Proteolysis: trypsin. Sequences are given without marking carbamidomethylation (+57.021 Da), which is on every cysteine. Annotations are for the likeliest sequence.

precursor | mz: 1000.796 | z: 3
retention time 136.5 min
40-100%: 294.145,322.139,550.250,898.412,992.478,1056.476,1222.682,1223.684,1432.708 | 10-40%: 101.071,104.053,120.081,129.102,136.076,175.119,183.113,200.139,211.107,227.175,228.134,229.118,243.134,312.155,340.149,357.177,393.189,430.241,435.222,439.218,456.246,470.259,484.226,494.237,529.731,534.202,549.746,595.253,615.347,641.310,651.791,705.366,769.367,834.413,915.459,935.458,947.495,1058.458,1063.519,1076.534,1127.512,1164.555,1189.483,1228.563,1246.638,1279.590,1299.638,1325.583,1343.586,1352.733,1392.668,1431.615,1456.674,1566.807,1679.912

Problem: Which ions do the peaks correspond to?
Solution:
* 175.119 = y1
* 393.189 = y3
* 494.237 = y4
* 641.310 = y5
* 769.367 = y6
* 1056.476 = y9
* 1127.512 = y10
* 1228.563 = y11
* 1343.586 = y12
* 1456.674 = y13
* 228.134 = b2
* 357.177 = b3
* 456.246 = b4
* 898.412 = b8
* 1058.458 = b9
* 1189.483 = b10
* 1431.615 = b12
* 430.241 = y4-64
* 312.155 = y5-18^2+
* 705.366 = y6-64
* 834.413 = y7-64
* 935.458 = y8-64
* 992.478 = y9-64
* 1063.519 = y10-64
* 1164.555 = y11-64
* 1279.590 = y12-64
* 1325.583 = y12-18
* 1392.668 = y13-64
* 211.107 = b2-17
* 340.149 = b3-17
* 439.218 = b4-17
* 101.071 = a1
* 200.139 = a2
* 534.202 = int. CMLE
* 104.053 = imm(M)
* 120.081 = imm(F)

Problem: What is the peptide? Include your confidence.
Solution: QVEVDAQQCMLEILDTAGTEQFTAM[Oxidation]R, 99%